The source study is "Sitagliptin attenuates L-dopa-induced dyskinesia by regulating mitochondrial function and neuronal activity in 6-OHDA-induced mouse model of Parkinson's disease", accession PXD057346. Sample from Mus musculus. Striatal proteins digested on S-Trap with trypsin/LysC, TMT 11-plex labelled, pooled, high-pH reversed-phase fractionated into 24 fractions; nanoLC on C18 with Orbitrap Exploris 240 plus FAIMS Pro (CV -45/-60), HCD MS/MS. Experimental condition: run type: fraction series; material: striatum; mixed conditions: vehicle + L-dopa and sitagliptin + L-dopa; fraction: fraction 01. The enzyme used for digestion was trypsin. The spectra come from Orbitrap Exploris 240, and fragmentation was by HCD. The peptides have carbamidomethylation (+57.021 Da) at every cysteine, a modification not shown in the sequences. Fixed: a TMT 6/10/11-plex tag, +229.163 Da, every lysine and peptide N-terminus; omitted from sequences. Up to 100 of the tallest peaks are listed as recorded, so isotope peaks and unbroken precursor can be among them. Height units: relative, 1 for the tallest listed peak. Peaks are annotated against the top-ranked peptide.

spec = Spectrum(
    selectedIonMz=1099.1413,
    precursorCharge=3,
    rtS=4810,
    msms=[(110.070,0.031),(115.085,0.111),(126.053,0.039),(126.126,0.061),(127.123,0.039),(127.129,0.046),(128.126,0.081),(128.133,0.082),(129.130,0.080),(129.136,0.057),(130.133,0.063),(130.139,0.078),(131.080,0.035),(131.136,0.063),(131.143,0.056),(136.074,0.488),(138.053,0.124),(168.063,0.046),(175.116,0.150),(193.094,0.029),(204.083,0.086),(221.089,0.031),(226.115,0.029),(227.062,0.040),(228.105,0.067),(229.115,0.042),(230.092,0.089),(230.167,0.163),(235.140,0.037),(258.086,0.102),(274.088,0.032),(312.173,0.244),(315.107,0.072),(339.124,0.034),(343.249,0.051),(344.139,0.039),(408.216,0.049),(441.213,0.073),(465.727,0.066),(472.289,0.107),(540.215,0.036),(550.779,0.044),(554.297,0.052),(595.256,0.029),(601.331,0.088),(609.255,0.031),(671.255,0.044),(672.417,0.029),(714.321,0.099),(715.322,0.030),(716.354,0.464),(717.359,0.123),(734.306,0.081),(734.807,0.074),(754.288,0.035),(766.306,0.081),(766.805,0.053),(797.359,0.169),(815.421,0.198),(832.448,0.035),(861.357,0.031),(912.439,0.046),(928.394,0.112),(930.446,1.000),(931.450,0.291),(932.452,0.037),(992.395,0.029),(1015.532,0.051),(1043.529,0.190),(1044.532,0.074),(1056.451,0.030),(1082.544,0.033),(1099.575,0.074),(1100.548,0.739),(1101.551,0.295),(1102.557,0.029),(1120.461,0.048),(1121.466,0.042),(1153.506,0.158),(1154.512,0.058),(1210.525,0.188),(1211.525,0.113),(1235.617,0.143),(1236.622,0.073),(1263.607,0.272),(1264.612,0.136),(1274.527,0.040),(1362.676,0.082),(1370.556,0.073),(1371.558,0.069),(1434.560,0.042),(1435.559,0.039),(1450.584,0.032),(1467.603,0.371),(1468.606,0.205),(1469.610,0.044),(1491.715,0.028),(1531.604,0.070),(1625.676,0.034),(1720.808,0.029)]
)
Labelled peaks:
  110.070 imm. H
  126.126 reporter
  127.123 reporter
  127.129 reporter
  128.126 reporter
  128.133 reporter
  129.130 reporter
  129.136 reporter
  130.133 reporter
  130.139 reporter
  131.136 reporter
  131.143 reporter
  136.074 imm. Y
  175.116 y1
  193.094 internal GY-CO
  221.089 internal GY
  226.115 internal PQ
  229.115 internal DL
  230.092 internal PC-CO
  230.167 intact tag
  258.086 internal PC
  312.173 y2
  315.107 internal PCG
  343.249 b1
  344.139 internal EDV
  441.213 y3
  472.289 b2
  540.215 internal CLEH
  554.297 y4
  601.331 b3
  609.255 y9++
  671.255 internal PCGPQM
  714.321 y5
  715.322 y5 13C
  716.354 b4
  717.359 b4 13C
  734.306 y12-CH4SO++
  734.807 y12-CH4SO++ 13C
  766.306 y12++
  766.805 y12++ 13C
  797.359 y6-CH4SO
  815.421 b5
  861.357 y6
  912.439 b6-H2O
  928.394 y7-CH4SO
  930.446 b6
  931.450 b6 13C
  932.452 b6 13C2
  992.395 y7
  1015.532 a7
  1043.529 b7
  1044.532 b7 13C
  1056.451 y8-CH4SO
  1082.544 b8-H2O
  1120.461 y8
  1121.466 y8 13C
  1153.506 y9-CH4SO
  1154.512 y9-CH4SO 13C
  1210.525 y10-CH4SO
  1211.525 y10-CH4SO 13C
  1235.617 a9
  1236.622 a9 13C
  1263.607 b9
  1264.612 b9 13C
  1274.527 y10
  1362.676 b10
  1370.556 y11-CH4SO
  1371.558 y11-CH4SO 13C
  1434.560 y11
  1435.559 y11 13C
  1467.603 y12-CH4SO
  1468.606 y12-CH4SO 13C
  1469.610 y12-CH4SO 13C2
  1491.715 b11
  1531.604 y12
  1625.676 y14-CH4SO
Peptide candidates:
- LEEDVDLGYVEDGTPCGPQMM[Oxidation]CLEHR, probability 0.95
Error: -14.7 ppm
Protein: Disintegrin and metalloproteinase domain-containing protein 22 (Adam22, Q9R1V6)
Residues: 640-665
Precursor neutral mass: 3294.402 Da
Order not shown by the fragments: G8-Y9, D12-T14